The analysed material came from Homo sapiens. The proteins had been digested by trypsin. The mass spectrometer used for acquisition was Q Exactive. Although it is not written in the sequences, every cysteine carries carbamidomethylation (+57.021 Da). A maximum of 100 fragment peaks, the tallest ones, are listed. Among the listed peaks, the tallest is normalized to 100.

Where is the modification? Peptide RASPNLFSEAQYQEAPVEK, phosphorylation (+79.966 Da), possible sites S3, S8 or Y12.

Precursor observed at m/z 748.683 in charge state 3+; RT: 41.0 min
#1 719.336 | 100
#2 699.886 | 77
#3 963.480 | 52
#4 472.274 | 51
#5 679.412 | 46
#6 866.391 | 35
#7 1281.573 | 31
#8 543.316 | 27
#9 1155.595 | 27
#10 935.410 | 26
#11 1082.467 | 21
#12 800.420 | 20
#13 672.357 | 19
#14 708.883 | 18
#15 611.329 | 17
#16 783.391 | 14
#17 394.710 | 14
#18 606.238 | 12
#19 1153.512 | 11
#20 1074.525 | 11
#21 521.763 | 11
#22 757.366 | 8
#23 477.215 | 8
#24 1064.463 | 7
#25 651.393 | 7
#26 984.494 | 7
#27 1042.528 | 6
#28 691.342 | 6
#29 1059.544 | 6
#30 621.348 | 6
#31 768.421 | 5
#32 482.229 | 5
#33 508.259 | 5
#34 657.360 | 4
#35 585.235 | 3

S3 is the modified position, so the peptide reads RAS(ph)PNLFSEAQYQEAPVEK. The site that agrees with b5 at 606.238, b6 at 719.336 and b7 at 866.391 is S3 and not S8. Looking at b6 at 719.336, b7 at 866.391 and y8 at 963.480, the match is with S3, not with Y12.

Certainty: 99%
Assignments: {"b6": 719.336, "y8": 963.480, "y4": 472.274, "b7": 866.391, "b11": 1281.573, "y5": 543.316, "b16^2": 935.410, "b9": 1082.467, "y7": 800.420, "y6": 672.357, "y7-17": 783.391, "b5": 606.238, "b10": 1153.512, "y9-17": 1074.525, "b8^2": 477.215, "b9-18": 1064.463, "b9-98": 984.494, "b6-98": 621.348, "b7-98": 768.421, "b5-98": 508.259}